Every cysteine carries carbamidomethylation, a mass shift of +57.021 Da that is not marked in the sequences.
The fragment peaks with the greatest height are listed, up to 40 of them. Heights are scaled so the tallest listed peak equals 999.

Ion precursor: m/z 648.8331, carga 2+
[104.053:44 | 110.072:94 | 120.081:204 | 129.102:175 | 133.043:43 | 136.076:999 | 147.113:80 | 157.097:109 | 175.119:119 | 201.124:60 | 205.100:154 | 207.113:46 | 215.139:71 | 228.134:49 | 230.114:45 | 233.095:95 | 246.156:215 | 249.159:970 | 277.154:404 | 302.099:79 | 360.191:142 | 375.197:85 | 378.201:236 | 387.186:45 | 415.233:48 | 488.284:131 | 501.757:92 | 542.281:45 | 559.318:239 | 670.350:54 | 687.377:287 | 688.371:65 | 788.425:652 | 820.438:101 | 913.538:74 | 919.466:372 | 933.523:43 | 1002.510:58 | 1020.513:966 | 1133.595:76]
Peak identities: imm Y = 136.08, a2 = 249.16, y9 = 1020.51, y7 = 788.43, b2 = 277.15, y8 = 919.47, y6 = 687.38, y5 = 559.32, b3 = 378.20, y2 = 246.16, TM-CO internal = 205.10, b3-H2O = 360.19, y4 = 488.28, y1 = 175.12, TM internal = 233.10, y9-H2O 2+ = 501.76, y3 = 375.20, y10 = 1133.60, LT internal = 215.14, y9-H2O = 1002.51, y6-NH3 = 670.35, TQ internal = 230.11, imm M = 104.05
Best hit: YLTMTQALEAR, very strong
Modifications: none | Molecular formula: C56H93N15O18S | Calculated mass: 1295.6544 Da | From protein: Cytoplasmic dynein 1 heavy chain 1 (DYNC1H1, Q14204) | Protein's organism: Homo sapiens | Stretches of unproven order: none

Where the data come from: Sample: Homo sapiens. Sample details: run type: fraction series; strain: Hep3B; material: cells; health: hepatocellular carcinoma; method: Q Exactive, data-dependent LC-MS/MS; fraction: fraction 8. Fragmentation by HCD.